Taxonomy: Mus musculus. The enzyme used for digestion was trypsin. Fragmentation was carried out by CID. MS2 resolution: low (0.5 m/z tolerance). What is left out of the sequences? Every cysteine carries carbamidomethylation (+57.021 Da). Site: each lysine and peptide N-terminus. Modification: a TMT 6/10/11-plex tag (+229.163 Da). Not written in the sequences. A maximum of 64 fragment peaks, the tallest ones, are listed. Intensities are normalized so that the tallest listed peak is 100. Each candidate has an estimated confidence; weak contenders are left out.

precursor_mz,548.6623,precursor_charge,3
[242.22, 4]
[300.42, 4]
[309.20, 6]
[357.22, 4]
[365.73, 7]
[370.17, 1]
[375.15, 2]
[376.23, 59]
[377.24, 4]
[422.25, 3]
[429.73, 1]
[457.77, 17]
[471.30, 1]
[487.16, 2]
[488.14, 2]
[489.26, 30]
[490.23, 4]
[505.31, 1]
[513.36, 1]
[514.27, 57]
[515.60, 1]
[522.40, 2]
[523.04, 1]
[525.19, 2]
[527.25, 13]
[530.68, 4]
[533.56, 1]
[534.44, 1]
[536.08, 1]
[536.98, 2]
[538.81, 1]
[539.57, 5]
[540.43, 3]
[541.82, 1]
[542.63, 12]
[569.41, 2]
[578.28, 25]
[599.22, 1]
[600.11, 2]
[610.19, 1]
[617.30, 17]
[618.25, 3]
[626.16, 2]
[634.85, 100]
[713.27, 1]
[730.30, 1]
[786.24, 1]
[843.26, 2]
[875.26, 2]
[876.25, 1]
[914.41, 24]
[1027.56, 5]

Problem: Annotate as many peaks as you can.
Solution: {"376.23": "y1 +K", "489.26": "y2 +L", "617.30": "y3 +Q", "309.20": "y3^2+", "365.73": "y4^2+ +L", "422.25": "b6^2+", "914.41": "b7 +A", "457.77": "b7^2+", "1027.56": "b8 +L", "514.27": "b8^2+", "578.28": "b9^2+ +Q", "634.85": "b10^2+ +L", "377.24": "y1 isotope", "490.23": "y2 isotope", "618.25": "y3 isotope"}

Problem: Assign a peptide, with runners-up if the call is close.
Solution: VVDNEGALQLK (very high)